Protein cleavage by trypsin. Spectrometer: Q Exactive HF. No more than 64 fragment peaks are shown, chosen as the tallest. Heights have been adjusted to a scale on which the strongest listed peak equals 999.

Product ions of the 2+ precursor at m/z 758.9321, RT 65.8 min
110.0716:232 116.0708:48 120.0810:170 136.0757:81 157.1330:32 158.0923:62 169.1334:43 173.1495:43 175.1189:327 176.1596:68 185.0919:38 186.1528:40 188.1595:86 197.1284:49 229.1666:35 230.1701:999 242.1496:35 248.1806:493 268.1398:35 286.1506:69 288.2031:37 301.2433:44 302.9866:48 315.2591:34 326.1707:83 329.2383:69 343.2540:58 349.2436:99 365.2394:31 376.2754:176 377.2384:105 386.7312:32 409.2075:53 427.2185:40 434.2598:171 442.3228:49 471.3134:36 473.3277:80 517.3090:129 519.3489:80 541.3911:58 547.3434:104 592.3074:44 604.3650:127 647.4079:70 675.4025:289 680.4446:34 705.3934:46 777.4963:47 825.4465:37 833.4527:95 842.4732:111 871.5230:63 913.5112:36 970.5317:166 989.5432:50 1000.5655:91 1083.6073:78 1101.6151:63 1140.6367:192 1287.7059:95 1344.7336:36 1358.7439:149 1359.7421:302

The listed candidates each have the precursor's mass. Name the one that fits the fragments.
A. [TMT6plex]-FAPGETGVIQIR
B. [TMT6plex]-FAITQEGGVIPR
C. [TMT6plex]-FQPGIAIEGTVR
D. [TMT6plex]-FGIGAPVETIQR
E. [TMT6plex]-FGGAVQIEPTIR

Select D ([TMT6plex]-FGIGAPVETIQR).

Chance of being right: 99%
Labelled peaks:
y_1 175.1189
y_4 517.3090
y_7 842.4732
y_8 913.5112
y_9 970.5317
y_10 1083.6073
y_11 1140.6367
b_1 377.2384
b_2 434.2598
b_3 547.3434
b_4 604.3650
b_5 675.4025
b_7 871.5230
b_8 1000.5655
b_9 1101.6151
y_1-NH3 158.0923
y_2-NH3 286.1506
y_7-NH3 825.4465
a_1 349.2436
a_3 519.3489
a_5 647.4079
internal IGA 242.1496
internal PVE 326.1707
internal PVET 427.2185
immonium F 120.0810
tag ion 230.1701